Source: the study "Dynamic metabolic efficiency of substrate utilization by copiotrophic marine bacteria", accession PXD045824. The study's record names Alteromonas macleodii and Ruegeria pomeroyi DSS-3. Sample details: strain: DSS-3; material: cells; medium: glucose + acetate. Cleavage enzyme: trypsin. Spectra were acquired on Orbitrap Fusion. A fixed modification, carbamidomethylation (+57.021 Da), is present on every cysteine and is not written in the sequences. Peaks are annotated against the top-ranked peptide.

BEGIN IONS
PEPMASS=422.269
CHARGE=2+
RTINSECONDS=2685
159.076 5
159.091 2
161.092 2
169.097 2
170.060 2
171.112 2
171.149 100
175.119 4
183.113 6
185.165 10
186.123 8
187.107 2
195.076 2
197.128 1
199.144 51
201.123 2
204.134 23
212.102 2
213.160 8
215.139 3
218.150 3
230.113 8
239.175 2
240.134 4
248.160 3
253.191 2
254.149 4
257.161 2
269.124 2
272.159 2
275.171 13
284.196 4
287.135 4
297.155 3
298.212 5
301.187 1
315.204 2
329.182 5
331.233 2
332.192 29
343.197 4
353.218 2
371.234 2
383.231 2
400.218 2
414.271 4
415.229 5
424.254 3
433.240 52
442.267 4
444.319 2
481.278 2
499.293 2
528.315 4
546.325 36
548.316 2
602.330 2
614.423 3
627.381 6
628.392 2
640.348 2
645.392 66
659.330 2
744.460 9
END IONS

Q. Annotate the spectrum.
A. 204.134 (y2 +GK); 275.171 (y3 +A); 332.192 (y4 +G); 433.240 (y5 +T); 546.325 (y6 +L); 645.392 (y7 +V); 744.460 (y8 +V); 199.144 (b2 +VV); 298.212 (b3 +V); 186.123 (y2-H2O); 187.107 (y2-NH3); 257.161 (y3-H2O); 415.229 (y5-H2O); 528.315 (y6-H2O); 627.381 (y7-H2O); 171.149 (a2); 159.076 (int. TG); 185.165 (int. VL-CO); 197.128 (int. LT-H2O); 212.102 (int. TGA-H2O); 213.160 (int. VL); 215.139 (int. LT); 230.113 (int. TGA); 254.149 (int. LTG-H2O); 272.159 (int. LTG); 287.135 (int. TGAG); 343.197 (int. LTGA)

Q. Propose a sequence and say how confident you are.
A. VVVLTGAGK
Confidence in the match: near certain, 99%

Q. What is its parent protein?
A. Enoyl-CoA hydratase/isomerase family protein (SPO2787, Q5LPR2, Ruegeria pomeroyi), residues 51 to 59.